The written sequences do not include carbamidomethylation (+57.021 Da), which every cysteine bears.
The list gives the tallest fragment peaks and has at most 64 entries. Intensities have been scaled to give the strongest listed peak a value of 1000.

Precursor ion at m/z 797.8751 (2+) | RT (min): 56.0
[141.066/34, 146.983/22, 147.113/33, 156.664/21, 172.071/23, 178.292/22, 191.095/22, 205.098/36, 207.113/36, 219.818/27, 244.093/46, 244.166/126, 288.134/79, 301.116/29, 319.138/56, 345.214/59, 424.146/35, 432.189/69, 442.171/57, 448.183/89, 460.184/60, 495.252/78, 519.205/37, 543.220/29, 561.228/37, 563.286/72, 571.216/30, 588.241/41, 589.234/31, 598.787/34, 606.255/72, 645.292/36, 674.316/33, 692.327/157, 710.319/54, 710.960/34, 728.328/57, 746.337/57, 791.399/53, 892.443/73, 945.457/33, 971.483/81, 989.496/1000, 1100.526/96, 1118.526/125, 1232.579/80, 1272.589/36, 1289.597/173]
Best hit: ASFGNEPTVEW[Dioxidation]TPK (prob. 90%)
Chemical formula: C71H103N17O25
Theoretical neutral mass: 1593.7311 Da
Precursor mass error: +2.8 ppm
Intensity explained: 83%
Cleavages seen: 11 of 13
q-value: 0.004
Taxon: Mus musculus
Observed mass: 1593.736 Da
Stretches of unproven order: A1-F3
Labelled peaks:
[141.066/34 [b2-H2O], 146.983/22 [none], 147.113/33 [y1], 156.664/21 [none], 172.071/23 [internal GN], 178.292/22 [none], 191.095/22 [none], 205.098/36 [internal FG], 207.113/36 [none], 219.818/27 [none], 244.093/46 [internal NE], 244.166/126 [y2], 288.134/79 [b3-H2O], 301.116/29 [internal GNE], 319.138/56 [internal FGN], 345.214/59 [y3], 424.146/35 [none], 432.189/69 [none], 442.171/57 [none], 448.183/89 [internal FGNE], 460.184/60 [b5-NH3], 495.252/78 [y8++], 519.205/37 [none], 543.220/29 [none], 561.228/37 [none], 563.286/72 [y4], 571.216/30 [none], 588.241/41 [b6-H2O], 589.234/31 [b6-NH3], 598.787/34 [none], 606.255/72 [b6], 645.292/36 [internal PTVEW[Dioxidation]], 674.316/33 [y5-H2O], 692.327/157 [y5], 710.319/54 [y12-NH3++], 710.960/34 [none], 728.328/57 [none], 746.337/57 [internal PTVEW[Dioxidation]T], 791.399/53 [y6], 892.443/73 [y7], 945.457/33 [none], 971.483/81 [y8-H2O], 989.496/1000 [y8], 1100.526/96 [y9-H2O], 1118.526/125 [y9], 1232.579/80 [y10], 1272.589/36 [y11-NH3], 1289.597/173 [y11]]

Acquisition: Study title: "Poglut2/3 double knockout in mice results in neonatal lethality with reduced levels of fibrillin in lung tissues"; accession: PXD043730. Sample organism: Mus musculus. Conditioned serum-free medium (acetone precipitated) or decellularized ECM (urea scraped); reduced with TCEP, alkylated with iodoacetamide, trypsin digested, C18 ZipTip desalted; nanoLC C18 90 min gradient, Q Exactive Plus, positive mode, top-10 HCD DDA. The proteins underwent trypsin digestion. The experiment used HCD for fragmentation.